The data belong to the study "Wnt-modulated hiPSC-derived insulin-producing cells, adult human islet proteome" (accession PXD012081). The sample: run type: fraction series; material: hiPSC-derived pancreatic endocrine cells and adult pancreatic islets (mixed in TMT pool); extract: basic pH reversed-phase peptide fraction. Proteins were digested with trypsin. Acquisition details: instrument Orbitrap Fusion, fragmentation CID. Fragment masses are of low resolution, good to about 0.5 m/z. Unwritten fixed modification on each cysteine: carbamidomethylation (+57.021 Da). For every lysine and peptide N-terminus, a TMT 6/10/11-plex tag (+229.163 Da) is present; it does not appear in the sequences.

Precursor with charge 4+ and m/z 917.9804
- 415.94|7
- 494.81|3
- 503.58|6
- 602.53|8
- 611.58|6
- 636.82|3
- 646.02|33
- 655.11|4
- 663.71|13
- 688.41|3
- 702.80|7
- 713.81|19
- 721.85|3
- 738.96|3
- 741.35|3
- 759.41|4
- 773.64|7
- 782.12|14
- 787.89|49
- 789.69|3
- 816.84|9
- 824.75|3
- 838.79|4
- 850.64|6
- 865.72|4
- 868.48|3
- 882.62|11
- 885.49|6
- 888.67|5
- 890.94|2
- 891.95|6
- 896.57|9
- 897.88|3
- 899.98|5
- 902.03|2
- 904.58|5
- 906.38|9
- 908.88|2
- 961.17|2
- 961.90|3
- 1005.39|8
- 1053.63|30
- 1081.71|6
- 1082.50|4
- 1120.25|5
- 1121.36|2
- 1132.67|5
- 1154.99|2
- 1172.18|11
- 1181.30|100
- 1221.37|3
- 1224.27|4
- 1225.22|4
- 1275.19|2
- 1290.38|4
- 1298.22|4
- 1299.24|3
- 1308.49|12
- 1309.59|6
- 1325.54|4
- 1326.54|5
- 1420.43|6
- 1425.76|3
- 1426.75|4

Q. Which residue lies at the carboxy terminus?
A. Lysine [K].

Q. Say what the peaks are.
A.
- b5-18, 741.35
- b5, 759.41
- y19^3+, 787.89
- y20^3+, 816.84
- y12^2+, 882.62
- b6, 906.38
- b7, 1005.39
- y16^2+, 1053.63
- y18^2+, 1132.67
- y19-18^2+, 1172.18
- y19^2+, 1181.30
- b9, 1221.37
- y21^2+, 1275.19
- b10, 1308.49
- b10 13C, 1309.59

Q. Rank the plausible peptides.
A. VVDESFVDTSPTGPSSADATTSSEELPKK, 99%